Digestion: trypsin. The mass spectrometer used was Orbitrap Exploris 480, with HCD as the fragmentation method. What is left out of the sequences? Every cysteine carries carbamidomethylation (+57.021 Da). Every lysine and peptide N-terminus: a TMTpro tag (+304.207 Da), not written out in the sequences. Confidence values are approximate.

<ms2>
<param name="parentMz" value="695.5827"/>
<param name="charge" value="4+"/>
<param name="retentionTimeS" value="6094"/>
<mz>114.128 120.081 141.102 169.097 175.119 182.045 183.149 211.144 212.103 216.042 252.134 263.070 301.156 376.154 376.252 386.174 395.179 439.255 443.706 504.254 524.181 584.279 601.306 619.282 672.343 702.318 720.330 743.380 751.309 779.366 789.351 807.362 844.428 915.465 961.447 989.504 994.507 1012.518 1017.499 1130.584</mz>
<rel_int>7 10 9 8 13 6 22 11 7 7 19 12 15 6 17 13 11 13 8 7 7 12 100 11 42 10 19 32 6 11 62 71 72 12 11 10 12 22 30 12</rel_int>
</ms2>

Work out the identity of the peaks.
y1 +R: 175.119
y4 +NSQ: 504.254
y5 +P: 601.306
y5 2+: 301.156
y6 +A: 672.343
y7 +A: 743.380
y8 +T: 844.428
y9 +A: 915.465
y10 +P: 1012.518
b1 +A: 376.252
b2 +Y(ph): 619.282
b3 +T: 720.330
b4 +S: 807.362
b6 +PL: 1017.499
b7 +I: 1130.584
y5-NH3: 584.279
y10-H2O: 994.507
b3-H2O: 702.318
b4-H2O: 789.351
a4: 779.366
a6: 989.504
internal PA-CO: 141.102
internal PA: 169.097
internal PL-CO: 183.149
internal PL: 211.144
internal NP: 212.103
internal DM(ox): 263.070
internal IDM(ox): 376.154
internal PLID: 439.255
internal DM(ox)FN: 524.181
imm(F): 120.081
imm(Y(ph)): 216.042

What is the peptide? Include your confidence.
{"AY(ph)TSPLIDM(ox)FNNPATAAPNSQR": "99%"}